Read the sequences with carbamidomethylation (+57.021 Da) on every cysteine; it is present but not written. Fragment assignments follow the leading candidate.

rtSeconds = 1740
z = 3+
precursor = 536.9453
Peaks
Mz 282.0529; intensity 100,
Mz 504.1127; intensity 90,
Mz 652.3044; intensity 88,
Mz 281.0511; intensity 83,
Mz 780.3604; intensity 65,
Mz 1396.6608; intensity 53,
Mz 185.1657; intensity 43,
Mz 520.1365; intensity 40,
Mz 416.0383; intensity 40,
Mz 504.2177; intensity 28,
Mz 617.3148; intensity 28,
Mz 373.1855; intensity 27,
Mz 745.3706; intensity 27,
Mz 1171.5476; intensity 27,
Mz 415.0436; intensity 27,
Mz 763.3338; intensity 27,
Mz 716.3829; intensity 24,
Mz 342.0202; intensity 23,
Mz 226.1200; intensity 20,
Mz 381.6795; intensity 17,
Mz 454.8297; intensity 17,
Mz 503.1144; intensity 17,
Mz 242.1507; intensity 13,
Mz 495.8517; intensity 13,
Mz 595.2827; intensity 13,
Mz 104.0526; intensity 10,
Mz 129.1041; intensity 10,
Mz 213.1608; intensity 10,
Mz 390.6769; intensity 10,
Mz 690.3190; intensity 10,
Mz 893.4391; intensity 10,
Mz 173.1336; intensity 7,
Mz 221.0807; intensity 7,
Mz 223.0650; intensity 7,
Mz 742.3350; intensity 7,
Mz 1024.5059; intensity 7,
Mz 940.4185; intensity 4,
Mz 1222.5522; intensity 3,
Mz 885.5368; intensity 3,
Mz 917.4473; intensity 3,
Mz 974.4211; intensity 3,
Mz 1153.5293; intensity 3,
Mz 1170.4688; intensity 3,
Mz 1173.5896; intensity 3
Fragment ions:
imm. M	104.0526
a2	185.1657
b2	213.1608
int(PQF)	373.1855
y7-H2O++	381.6795
y5	595.2827
int(PQFML)	617.3148
y6	652.3044
y12-NH3++	690.3190
b6	716.3829
int(PQFMLQ)	745.3706
y7-NH3	763.3338
y7	780.3604
y8	893.4391
y9	1024.5059
y10-H2O	1153.5293
y10	1171.5476
y12	1396.6608
Plausible peptides: {"VIPQFMLQGGDFTR": "very strong"}
Elemental formula: C73H113N19O20S
Mass error: +0.7 ppm
Explained intensity: 46%
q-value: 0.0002
Stretches of unproven order: V1-I2, P3-Q4, G10-R14

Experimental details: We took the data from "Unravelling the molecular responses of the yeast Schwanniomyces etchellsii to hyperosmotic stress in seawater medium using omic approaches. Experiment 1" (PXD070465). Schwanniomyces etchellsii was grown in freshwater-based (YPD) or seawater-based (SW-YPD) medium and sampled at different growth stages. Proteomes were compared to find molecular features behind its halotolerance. Recorded for this sample: organism: Schwanniomyces etchellsii; strain: CECT 11406; material: yeast cells. Enzyme used for proteolysis: trypsin. Mass spectrometer used: TripleTOF 6600+.